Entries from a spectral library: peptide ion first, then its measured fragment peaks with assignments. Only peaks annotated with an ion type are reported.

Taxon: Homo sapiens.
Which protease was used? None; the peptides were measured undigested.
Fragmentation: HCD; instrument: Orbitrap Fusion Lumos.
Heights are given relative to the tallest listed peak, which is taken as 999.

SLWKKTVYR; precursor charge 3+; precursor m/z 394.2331
112.087;24 <Imm-R-NH3>,
136.076;102 <Imm-Y>,
157.108;17 <y1-H2O>,
158.092;21 <y1-NH3>,
159.092;337 <Imm-W>,
173.128;999 <a2>,
175.119;159 <y1>,
183.113;13 <b2-H2O>,
201.123;65 <b2>,
257.197;33 <int. KK>,
272.176;28 <int. LW-CO>,
300.170;18 <int. LW>,
315.182;61 <int. WK>,
321.155;43 <y2-NH3>,
333.700;25 <y5^2+>,
338.182;181 <y2>,
365.222;19 <y8^3+>,
365.557;20 <y8^3+ 13C>,
388.743;24 <y6-H2O^2+>,
389.236;30 <y6-NH3^2+>,
397.748;104 <y6^2+>,
437.251;161 <y3>,
443.277;18 <int. WKK>,
481.782;39 <y7-H2O^2+>,
482.275;63 <y7-NH3^2+>,
490.787;181 <y7^2+>,
520.288;36 <y4-H2O>,
538.299;368 <y4>,
547.328;20 <y8^2+>,
648.385;44 <y5-H2O>,
649.369;59 <y5-NH3>,
666.394;659 <y5>,
777.468;18 <y6-NH3>,
794.489;213 <y6>
Confidence in the match: 0.99

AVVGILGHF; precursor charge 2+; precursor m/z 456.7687
110.071;129 <Imm-H>,
120.081;393 <Imm-F>,
143.118;999 <a2>,
166.086;143 <y1>,
171.113;568 <b2>,
270.181;71 <b3>,
303.145;426 <y2>,
308.172;124 <int. LGH>,
327.202;117 <b4>,
341.217;68 <int. GILG>,
360.167;295 <y3>,
473.251;280 <y4>,
586.336;89 <y5>,
643.356;717 <y6>,
742.424;512 <y7>
Confidence in the match: 0.99